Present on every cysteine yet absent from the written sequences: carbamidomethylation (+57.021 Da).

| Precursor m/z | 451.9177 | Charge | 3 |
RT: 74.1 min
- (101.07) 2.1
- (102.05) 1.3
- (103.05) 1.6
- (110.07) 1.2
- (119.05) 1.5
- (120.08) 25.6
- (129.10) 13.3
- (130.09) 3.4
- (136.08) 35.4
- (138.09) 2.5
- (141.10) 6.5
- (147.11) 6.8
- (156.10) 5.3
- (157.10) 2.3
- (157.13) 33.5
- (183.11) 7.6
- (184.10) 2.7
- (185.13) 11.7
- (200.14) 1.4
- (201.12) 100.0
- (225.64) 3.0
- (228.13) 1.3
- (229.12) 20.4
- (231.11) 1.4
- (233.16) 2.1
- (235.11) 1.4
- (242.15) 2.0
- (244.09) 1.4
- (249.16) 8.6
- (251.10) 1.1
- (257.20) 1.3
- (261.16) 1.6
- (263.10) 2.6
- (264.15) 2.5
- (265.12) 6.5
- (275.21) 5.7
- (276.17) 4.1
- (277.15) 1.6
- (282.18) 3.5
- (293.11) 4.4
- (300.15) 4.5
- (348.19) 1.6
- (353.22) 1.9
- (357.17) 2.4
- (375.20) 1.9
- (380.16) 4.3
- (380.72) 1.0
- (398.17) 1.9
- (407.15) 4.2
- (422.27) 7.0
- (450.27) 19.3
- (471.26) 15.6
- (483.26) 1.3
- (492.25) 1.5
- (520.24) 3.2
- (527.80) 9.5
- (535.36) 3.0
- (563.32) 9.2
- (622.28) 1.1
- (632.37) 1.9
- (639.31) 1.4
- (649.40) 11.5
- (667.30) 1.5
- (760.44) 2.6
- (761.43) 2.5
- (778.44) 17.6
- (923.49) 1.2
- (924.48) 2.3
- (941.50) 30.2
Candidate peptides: {"DLALYENLFKK": "very strong, 99%"}
Modified residues: none
Formula: C64H100N14O18
Protein match: ATPase family gene 2 protein homolog B (AFG2B, Q9BVQ7)
Organism: Homo sapiens
Precursor neutral mass: 1352.731 Da
Fragment annotation: y1 147.11, y2 275.21, y3 422.27, y4 535.36, y5 649.40, y6 778.44, y7 941.50, y7^2 471.26, y8^2 527.80, y9^2 563.32, b2 229.12, b3 300.15, y1-H2O 129.10, y1-NH3 130.09, y2-H2O 257.20, y5-NH3 632.37, y6-H2O 760.44, y6-H2O^2 380.72, y7-H2O 923.49, y7-NH3 924.48, a2 201.12, internal LA-CO 157.13, internal LA 185.13, internal NL-CO 200.14, internal NL 228.13, internal LF-CO 233.16, internal EN 244.09, internal LY-CO 249.16, internal LF 261.16, internal YE-CO 265.12, internal FK 276.17, internal LY 277.15, internal YE 293.11, internal ALY 348.19, internal ENL 357.17, internal NLF 375.20, internal YEN 407.15, internal LYEN 520.24, imm. E 102.05, imm. F 120.08, imm. Y 136.08

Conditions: Organism(s): Homo sapiens. Sample conditions: extract: whole proteome; method: triplex SILAC (light/medium/heavy), basic reversed-phase fractionation, Q Exactive; silac mix: light lenalidomide 1 uM, medium lenalidomide 10 uM, heavy DMSO; fraction: 18. Protease for the digest: trypsin. Fragmentation technique: HCD.